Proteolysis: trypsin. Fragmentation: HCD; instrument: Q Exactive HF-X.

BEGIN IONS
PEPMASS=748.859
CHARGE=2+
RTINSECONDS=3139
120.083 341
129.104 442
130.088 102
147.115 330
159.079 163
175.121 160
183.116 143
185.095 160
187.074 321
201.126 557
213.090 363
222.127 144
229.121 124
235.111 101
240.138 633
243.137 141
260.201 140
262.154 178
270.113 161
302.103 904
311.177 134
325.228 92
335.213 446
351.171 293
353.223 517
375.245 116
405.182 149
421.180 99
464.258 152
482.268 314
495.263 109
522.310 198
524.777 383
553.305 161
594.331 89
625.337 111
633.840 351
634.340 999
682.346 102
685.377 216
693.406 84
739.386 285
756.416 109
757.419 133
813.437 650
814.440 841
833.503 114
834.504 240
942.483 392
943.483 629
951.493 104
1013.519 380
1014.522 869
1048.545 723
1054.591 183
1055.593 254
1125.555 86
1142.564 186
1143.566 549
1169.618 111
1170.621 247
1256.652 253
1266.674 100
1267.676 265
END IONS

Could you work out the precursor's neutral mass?
1495.703 Da, where the mass equals 2 times (m/z − 1.00728).

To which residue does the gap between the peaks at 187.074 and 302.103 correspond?
For a gap of 115.029, the match is aspartate (D), with residue mass 115.027.

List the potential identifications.
  DADFPEEVVNAYK | 99%

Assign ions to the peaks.
| m/z | ion |
|---|---|
| 302.103 | b3 |
| 1048.545 | y9 |
| 129.104 | y1-H2O |
| 524.777 | y9++ |
| 120.083 | F immonium |
| 147.115 | y1 |
| 187.074 | b2 |
| 159.079 | a2 |
| 495.263 | y4 |
| 951.493 | y8 |
| 682.346 | y12-H2O++ |
| 130.088 | y1-NH3 |
| 594.331 | y5 |
| 693.406 | y6 |

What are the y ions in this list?
y1, y4, y5, y6, y8 and y9.

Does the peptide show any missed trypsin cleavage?
No missed sites.